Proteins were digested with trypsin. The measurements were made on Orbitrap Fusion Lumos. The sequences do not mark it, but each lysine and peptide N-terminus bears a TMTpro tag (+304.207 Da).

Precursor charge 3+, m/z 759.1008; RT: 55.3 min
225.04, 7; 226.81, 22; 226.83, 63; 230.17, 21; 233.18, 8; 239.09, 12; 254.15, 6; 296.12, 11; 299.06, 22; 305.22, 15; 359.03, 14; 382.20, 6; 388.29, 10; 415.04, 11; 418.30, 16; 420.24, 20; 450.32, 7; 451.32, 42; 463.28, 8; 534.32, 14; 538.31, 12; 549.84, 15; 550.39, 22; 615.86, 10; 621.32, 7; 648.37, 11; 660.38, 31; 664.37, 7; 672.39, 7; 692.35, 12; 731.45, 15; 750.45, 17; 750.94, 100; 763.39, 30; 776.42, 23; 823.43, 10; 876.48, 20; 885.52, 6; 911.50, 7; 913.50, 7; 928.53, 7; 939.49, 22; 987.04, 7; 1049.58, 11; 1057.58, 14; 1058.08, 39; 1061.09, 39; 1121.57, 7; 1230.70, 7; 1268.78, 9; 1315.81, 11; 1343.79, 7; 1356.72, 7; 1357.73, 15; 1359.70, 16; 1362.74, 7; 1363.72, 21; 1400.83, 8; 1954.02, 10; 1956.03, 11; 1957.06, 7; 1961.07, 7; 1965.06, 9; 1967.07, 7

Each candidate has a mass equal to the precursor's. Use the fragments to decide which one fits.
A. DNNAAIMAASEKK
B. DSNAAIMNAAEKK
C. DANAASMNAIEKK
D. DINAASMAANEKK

DSNAAIMNAAEKK, listed as B. b and y ion matches: 3 for A, 9 for B, 3 for C and 5 for D.

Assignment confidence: 99%
Peak assignments: whole tag = 305.22, b1+ = 420.24, y1+ = 451.32, b3+ = 621.32, b4+ = 692.35, b5+ = 763.39, b6+ = 876.48, y12++ = 928.53, b8+ = 1121.57, y6+ = 1268.78